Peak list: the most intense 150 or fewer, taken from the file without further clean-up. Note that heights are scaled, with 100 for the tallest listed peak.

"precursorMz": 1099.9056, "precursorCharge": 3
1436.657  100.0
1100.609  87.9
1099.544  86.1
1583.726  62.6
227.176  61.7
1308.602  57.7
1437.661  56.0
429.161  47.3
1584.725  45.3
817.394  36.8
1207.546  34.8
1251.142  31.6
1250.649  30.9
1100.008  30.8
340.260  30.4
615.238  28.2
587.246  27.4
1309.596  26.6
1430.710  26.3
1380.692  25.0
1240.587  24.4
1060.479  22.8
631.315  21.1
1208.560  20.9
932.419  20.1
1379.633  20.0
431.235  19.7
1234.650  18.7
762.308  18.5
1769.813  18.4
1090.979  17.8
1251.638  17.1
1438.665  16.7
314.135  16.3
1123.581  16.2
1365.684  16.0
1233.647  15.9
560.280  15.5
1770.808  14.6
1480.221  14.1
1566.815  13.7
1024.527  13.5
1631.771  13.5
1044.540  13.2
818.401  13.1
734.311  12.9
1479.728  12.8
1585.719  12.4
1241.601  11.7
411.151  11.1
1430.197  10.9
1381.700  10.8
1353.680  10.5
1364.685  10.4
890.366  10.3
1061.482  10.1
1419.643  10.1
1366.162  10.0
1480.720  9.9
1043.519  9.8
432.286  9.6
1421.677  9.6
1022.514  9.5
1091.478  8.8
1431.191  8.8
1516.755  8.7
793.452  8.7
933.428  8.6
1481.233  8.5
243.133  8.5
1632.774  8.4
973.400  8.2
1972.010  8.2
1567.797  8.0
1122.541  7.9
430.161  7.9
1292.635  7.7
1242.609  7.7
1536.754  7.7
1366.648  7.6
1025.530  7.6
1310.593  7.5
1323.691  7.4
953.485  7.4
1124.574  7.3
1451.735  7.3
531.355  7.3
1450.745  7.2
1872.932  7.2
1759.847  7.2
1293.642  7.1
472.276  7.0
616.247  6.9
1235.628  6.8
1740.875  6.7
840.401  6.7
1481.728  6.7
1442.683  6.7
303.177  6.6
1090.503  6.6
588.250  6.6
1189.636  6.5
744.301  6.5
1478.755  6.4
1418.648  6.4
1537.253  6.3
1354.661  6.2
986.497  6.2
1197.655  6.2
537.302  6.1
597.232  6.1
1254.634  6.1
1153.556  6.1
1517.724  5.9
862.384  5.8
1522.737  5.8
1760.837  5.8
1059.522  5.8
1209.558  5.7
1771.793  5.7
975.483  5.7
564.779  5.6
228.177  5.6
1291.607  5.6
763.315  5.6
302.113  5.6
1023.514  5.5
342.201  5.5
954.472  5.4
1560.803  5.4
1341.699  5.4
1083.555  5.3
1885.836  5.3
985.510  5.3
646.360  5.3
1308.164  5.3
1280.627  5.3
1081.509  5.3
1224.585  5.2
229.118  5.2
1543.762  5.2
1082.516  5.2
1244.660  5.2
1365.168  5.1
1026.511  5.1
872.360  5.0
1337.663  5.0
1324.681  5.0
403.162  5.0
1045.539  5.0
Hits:
1. ILLVEDDPNFGIVLKDYLSMNDFDVTLAK [99%]
Precursor mass error: +1.8 ppm | Share of listed intensity explained: 22% | Bond coverage: 18 of 28 | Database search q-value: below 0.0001 | Order not shown by the fragments: P8-I12, N21-D22, F23-D24, T26-K29
Fragment assignments: {"432.286": "y4", "531.355": "y5", "793.452": "y7", "1022.514": "y9", "1153.556": "y10", "1240.587": "y11", "1353.680": "y12", "1516.755": "y13", "1631.771": "y14", "1759.847": "y15", "1872.932": "y16", "1972.010": "y17", "986.497": "y17 2+", "1250.649": "y22 2+", "1308.164": "y23 2+", "1365.684": "y24 2+", "1430.197": "y25 2+", "1479.728": "y26 2+", "227.176": "b2", "340.260": "b3", "1421.677": "y25-NH3 2+", "1567.797": "b28-NH3 2+", "342.201": "int LVE", "228.177": "b2 isotope", "1023.514": "y9 isotope", "1241.601": "y11 isotope", "1242.609": "y11 2nd isotope", "1251.142": "y22 2+ isotope", "1251.638": "y22 2+ 2nd isotope", "1430.710": "y25 2+ isotope", "1480.221": "y26 2+ isotope", "1480.720": "y26 2+ 2nd isotope", "1481.233": "y26 2+ 3rd isotope", "1632.774": "y14 isotope", "1760.837": "y15 isotope"}

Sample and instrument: organism=Maribacter sp. MAR_2009_72. Sample details: strain: MAR_2009_72 (DSM 29384); material: cells; medium: HaHa_100V with 0.3 g/L casamino acids; treatment: galactose; dose: 2 g/L; time: harvest at OD600 0.25. Digested with trypsin. MS instrument: Q Exactive HF | fragmentation: HCD.